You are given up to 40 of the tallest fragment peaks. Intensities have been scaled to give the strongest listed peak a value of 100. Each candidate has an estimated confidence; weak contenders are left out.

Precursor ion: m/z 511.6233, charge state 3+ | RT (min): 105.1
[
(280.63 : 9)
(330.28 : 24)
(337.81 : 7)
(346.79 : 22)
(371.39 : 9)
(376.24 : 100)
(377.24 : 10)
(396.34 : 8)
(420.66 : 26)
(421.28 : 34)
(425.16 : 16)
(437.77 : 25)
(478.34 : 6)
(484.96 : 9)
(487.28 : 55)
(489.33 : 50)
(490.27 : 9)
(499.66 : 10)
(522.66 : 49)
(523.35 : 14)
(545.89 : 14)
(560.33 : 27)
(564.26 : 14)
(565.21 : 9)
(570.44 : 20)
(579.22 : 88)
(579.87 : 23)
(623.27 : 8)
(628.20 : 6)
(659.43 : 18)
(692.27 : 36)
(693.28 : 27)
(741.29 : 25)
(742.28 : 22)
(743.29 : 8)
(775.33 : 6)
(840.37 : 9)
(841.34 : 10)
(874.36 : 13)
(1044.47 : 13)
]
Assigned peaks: y3++ = 280.63; y4++ or b3 = 330.28; y1 = 376.24; y1 M+1 = 377.24; b4-H2O = 425.16; b8++ = 437.77; b9-H2O++ = 478.34; b9++ = 487.28; y2 = 489.33; y2 M+1 = 490.27; b10++ = 522.66; y8++ = 545.89; y3 = 560.33; b11-H2O++ = 570.44; b11++ = 579.22; y4 = 659.43; b7 = 775.33; b8 = 874.36; b10 = 1044.47
Proposed peptide: EEAISNMVVALK[TMT6plex]
Match confidence: almost certain
Mods: a TMT 6/10/11-plex tag on K12 | Chemical formula: C64[13C]4H118N15[15N]O21S | Calculated mass: 1531.8483 Da | Backbone bonds with an ion: 6 of 11 | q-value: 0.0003 | Neutral mass: 1531.848 Da

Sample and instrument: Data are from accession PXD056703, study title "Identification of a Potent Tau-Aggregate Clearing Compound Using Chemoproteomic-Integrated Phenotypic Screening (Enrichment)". Sample species: Homo sapiens. Recorded for this sample: strain: SH-SY5Y; material: cell lysate; extract: streptavidin enrichment of probe-labelled proteins. Protein digestion was performed with trypsin. Acquisition details: instrument Orbitrap Fusion Lumos, fragmentation CID. The fragment scans are low resolution (about ±0.5 m/z).